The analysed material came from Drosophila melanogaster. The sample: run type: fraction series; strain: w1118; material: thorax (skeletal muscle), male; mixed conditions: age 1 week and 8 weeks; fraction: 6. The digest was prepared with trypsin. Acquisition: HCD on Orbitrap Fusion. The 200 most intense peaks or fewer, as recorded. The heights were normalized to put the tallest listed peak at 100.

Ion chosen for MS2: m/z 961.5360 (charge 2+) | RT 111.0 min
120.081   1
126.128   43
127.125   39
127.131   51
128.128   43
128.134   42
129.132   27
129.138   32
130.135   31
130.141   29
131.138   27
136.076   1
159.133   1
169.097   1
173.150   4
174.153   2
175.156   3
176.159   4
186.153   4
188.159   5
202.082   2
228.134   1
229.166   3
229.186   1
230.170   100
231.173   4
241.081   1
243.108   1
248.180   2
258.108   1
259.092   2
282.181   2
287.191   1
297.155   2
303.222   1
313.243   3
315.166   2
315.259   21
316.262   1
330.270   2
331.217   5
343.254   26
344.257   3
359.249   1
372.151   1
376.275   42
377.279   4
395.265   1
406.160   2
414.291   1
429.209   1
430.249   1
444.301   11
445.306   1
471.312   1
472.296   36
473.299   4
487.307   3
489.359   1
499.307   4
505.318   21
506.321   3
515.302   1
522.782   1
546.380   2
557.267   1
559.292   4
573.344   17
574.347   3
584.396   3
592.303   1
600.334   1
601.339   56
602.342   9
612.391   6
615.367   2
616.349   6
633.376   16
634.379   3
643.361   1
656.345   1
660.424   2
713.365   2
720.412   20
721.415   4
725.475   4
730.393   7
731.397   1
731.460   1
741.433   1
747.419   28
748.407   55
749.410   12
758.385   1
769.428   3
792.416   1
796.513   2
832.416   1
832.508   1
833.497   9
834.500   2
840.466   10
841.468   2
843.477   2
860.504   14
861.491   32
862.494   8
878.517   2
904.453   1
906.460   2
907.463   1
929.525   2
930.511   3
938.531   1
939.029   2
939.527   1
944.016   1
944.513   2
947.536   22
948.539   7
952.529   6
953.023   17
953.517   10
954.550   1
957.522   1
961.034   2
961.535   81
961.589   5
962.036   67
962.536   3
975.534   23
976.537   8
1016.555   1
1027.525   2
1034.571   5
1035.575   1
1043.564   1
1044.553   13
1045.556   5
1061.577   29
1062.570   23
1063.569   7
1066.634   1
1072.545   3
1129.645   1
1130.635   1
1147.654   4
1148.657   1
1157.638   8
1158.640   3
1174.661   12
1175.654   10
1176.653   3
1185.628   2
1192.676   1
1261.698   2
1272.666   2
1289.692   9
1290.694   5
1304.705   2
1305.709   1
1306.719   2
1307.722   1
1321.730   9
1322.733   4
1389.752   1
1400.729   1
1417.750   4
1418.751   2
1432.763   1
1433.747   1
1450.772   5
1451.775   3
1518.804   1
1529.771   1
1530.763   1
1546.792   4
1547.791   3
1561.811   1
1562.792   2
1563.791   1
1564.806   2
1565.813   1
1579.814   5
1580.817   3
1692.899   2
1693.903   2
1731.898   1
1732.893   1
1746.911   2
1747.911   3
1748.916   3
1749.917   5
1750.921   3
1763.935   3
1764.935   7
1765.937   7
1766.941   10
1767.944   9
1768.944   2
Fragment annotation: 120.081 immonium F, 126.128 tag reporter, 127.125 tag reporter, 127.131 tag reporter, 128.128 tag reporter, 128.134 tag reporter, 129.132 tag reporter, 129.138 tag reporter, 130.135 tag reporter, 130.141 tag reporter, 131.138 tag reporter, 202.082 internal NS, 228.134 internal IN, 230.170 whole tag, 231.173 whole tag iso1, 241.081 internal EE-H2O, 243.108 internal NQ, 258.108 internal QE, 259.092 internal EE, 297.155 internal INS-H2O, 315.166 internal INS, 315.259 a1+, 316.262 a1+ iso1, 343.254 b1+, 344.257 b1+ iso1, 359.249 y1-NH3+, 372.151 internal NQE, 376.275 y1+, 377.279 y1+ iso1, 406.160 internal EEF, 429.209 internal NSLN, 444.301 a2+, 445.306 a2+ iso1, 472.296 b2+, 473.299 b2+ iso1, 487.307 y2-H2O+, 505.318 y2+, 506.321 y2+ iso1, 522.782 y7-NH3++, 573.344 a3+, 574.347 a3+ iso1, 601.339 b3+, 602.342 b3+ iso1, 615.367 y3-H2O+, 616.349 y3-NH3+, 633.376 y3+, 634.379 y3+ iso1, 720.412 a4+, 721.415 a4+ iso1, 730.393 b4-H2O+, 731.397 b4-H2O+ iso1, 747.419 y4+, 748.407 b4+, 749.410 b4+ iso1, 833.497 a5+, 834.500 a5+ iso1, 843.477 b5-H2O+, 860.504 y5+, 861.491 b5+, 862.494 b5+ iso1, 929.525 y6-H2O+, 930.511 y6-NH3+, 947.536 y6+, 948.539 y6+ iso1, 952.529 prec-H2O++, 953.023 prec-NH3++, 953.517 prec-NH3++ iso1, 957.522 b6-H2O+, 961.535 prec++, 962.036 prec++ iso1, 962.536 prec++ iso2, 975.534 b6+, 976.537 b6+ iso1, 1043.564 y7-H2O+, 1044.553 b7-H2O+, 1045.556 b7-H2O+ iso1, 1061.577 y7+, 1157.638 b8-H2O+, 1158.640 b8-H2O+ iso1, 1174.661 y8+, 1175.654 y8+ iso1, 1176.653 y8+ iso2, 1261.698 a9+, 1272.666 b9-NH3+, 1289.692 b9+, 1290.694 b9+ iso1, 1304.705 y9-NH3+, 1305.709 y9-NH3+ iso1, 1321.730 y9+, 1322.733 y9+ iso1, 1389.752 a10+, 1400.729 b10-NH3+, 1417.750 b10+, 1418.751 b10+ iso1, 1432.763 y10-H2O+, 1433.747 y10-NH3+, 1450.772 y10+, 1451.775 y10+ iso1, 1518.804 a11+, 1529.771 b11-NH3+, 1530.763 b11-NH3+ iso1, 1546.792 b11+, 1547.791 b11+ iso1, 1561.811 y11-H2O+, 1562.792 y11-NH3+, 1563.791 y11-NH3+ iso1, 1564.806 y11-NH3+ iso2, 1565.813 y11-NH3+ iso3, 1579.814 y11+, 1580.817 y11+ iso1
Candidates:
1. [+229.1629]-LEEFINSLNQEK[+229.1629], 0.99
Modified residues: a TMT 6/10/11-plex tag on the N-terminus and a TMT 6/10/11-plex tag on K12
Molecular formula: C80[13C]8H142N18[15N]2O27
Calculated mass: 1921.0562 Da
Error: +0.6 ppm
Matched intensity: 85%
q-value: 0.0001
Precursor neutral mass: 1921.057 Da